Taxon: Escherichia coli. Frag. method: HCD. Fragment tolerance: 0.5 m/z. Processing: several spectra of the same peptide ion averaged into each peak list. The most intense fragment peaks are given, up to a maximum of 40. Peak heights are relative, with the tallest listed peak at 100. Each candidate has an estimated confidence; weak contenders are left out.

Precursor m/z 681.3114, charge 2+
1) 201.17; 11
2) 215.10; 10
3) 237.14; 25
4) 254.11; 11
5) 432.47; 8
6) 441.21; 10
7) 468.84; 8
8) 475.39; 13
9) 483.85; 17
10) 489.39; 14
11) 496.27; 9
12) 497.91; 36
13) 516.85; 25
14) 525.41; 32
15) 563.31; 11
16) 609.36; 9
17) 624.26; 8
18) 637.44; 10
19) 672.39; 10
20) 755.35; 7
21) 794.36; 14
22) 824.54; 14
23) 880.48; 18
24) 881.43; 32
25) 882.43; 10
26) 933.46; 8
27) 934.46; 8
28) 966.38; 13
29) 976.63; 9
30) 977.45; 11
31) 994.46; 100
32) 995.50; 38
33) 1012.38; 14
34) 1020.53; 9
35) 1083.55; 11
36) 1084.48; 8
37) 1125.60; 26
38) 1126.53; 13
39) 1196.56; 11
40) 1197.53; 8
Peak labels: 237.14 -> y2, 496.27 -> y8++, 201.17 -> b2, 637.44 -> b6, 880.48 -> b8, 994.46 -> b9, 497.91 -> b9++, 1125.60 -> b10, 563.31 -> b10++, 1196.56 -> b11, 254.11 -> b3-H2O, 977.45 -> b9-NH3, 609.36 -> a6, 672.39 -> precursor-H2O++, 995.50 -> b9 isotope, 1126.53 -> b10 isotope, 1197.53 -> b11 isotope
Sequence: ISAVEHDQNMAF
Match confidence: 0.99
Theoretical neutral mass: 1360.6082 Da
Intensity explained: 54%
Source protein: T-protein (tyrA, P07023)
Taxon: Escherichia coli
Order not shown by the fragments: I1-S2, A3-V4, E5-H6, D7-Q8